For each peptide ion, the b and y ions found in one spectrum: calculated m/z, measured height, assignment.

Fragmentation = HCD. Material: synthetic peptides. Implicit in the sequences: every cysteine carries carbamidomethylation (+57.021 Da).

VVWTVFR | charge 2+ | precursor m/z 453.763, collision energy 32
175.119   10 <y1>
199.144   12 <b2>
322.187   5 <y2>
404.229   2 <y6++>
421.256   11 <y3>
522.303   34 <y4>
708.383   100 <y5>
807.451   9 <y6>

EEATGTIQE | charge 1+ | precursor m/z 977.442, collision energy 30
259.092   86 <b2>
276.119   100 <y2>
330.130   37 <b3>
389.203   45 <y3>
589.246   51 <b6>
648.320   34 <y6>
702.330   23 <b7>
719.357   15 <y7>

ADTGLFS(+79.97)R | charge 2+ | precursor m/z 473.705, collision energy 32
175.119   66 <y1>
187.071   100 <b2>
288.119   17 <b3>
301.639   7 <y4++>
342.117   15 <y2>
345.140   6 <b4>
489.186   14 <y3>
602.270   20 <y4>
659.291   47 <y5>
760.339   33 <y6>
875.366   7 <y7>

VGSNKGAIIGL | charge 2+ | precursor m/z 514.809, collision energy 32
132.102   34 <y1>
157.097   8 <b2>
189.123   73 <y2>
302.207   12 <y3>
307.666   5 <b7++>
486.267   11 <b5>
614.326   34 <b7>
727.410   100 <b8>
840.494   25 <b9>
872.520   5 <y9>
897.515   9 <b10>
929.541   14 <y10>

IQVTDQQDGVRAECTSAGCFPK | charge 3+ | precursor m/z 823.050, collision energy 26
242.150   40 <b2>
244.166   7 <y2>
341.218   10 <b3>
391.234   3 <y3>
557.293   2 <b5>
692.311   4 <y12++>
766.355   3 <y7>
770.356   7 <y14++>
813.410   5 <b7>
827.869   5 <y15++>
867.403   2 <y8>
891.898   7 <y16++>
955.928   11 <y17++>
1013.441   15 <y18++>
1027.434   3 <y9>
1063.965   69 <y19++>
1113.499   100 <y20++>
1177.529   8 <y21++>

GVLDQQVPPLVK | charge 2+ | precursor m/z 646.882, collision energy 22
147.113   9 <y1>
157.097   7 <b2>
246.181   8 <y2>
270.181   8 <b3>
385.208   6 <b4>
454.782   5 <y8++>
456.318   6 <y4>
512.295   5 <y9++>
513.267   6 <b5>
553.371   100 <y5>
568.837   23 <y10++>
641.325   9 <b6>
652.439   20 <y6>
740.394   30 <b7>
780.498   10 <y7>
837.446   2 <b8>
908.556   5 <y8>
1023.583   9 <y9>
1047.583   3 <b10>
1136.667   2 <y10>
1146.652   4 <b11>

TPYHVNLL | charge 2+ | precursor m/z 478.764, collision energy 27
132.102   45 <y1>
199.108   8 <b2>
245.186   27 <y2>
299.653   1 <b5++>
356.674   88 <b6++>
359.229   3 <y3>
413.216   41 <b7++>
428.240   28 <y7++>
458.297   1 <y4>
499.230   10 <b4>
595.356   2 <y5>
598.298   17 <b5>
712.341   100 <b6>
758.420   11 <y6>
825.425   64 <b7>
855.472   12 <y7>

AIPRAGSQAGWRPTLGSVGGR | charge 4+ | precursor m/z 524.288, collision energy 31
185.128   4 <b2>
289.162   3 <y3>
388.230   1 <y4>
532.284   2 <y6>
593.328   1 <y11++>
621.839   7 <y12++>
637.342   100 <y19+++>
657.357   5 <y13++>
828.932   1 <y17++>
843.468   2 <y9>

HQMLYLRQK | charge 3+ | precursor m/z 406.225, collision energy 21
397.165   67 <b3>
476.276   33 <y7++>
510.249   100 <b4>
535.782   33 <b8++>
540.305   67 <y8++>
544.357   67 <y4>
707.420   67 <y5>

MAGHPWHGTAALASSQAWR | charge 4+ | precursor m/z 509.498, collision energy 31
175.119   15 <y1>
203.085   3 <b2>
280.651   2 <y4++>
292.131   3 <b8+++>
324.167   2 <y5++>
349.492   1 <b10+++>
361.198   20 <y2>
397.165   9 <b4>
409.182   1 <b7++>
432.235   47 <y3>
437.693   3 <b8++>
488.216   12 <b9++>
523.735   47 <b10++>
559.253   100 <b11++>
560.294   26 <y4>
615.795   31 <b12++>
647.326   21 <y5>
651.314   13 <b13++>
694.830   1 <b14++>
734.358   23 <y6>
805.395   6 <y7>
817.356   1 <b7>
975.425   1 <b9>
1046.463   2 <b10>
1117.500   9 <b11>

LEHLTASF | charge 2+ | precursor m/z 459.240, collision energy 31
166.086   100 <y1>
243.134   2 <b2>
253.118   35 <y2>
380.193   48 <b3>
493.277   15 <b4>
594.325   12 <b5>
665.362   12 <b6>
752.394   7 <b7>

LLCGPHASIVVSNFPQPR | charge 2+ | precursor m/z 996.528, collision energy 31
175.119   22 <y1>
227.175   10 <b2>
272.172   34 <y2>
497.283   31 <y4>
644.352   17 <y5>
678.339   24 <b6>
749.376   33 <b7>
758.394   8 <y6>
774.918   11 <y14++>
803.428   23 <y15++>
836.408   19 <b8>
845.426   42 <y7>
883.444   71 <y16++>
939.986   12 <y17++>
944.495   36 <y8>
949.492   14 <b9>
1043.563   62 <y9>
1048.561   13 <b10>
1147.629   11 <b11>
1156.647   35 <y10>
1243.679   100 <y11>
1314.716   59 <y12>
1451.775   13 <y13>
1495.773   8 <b14>
1548.828   11 <y14>
1605.850   14 <y15>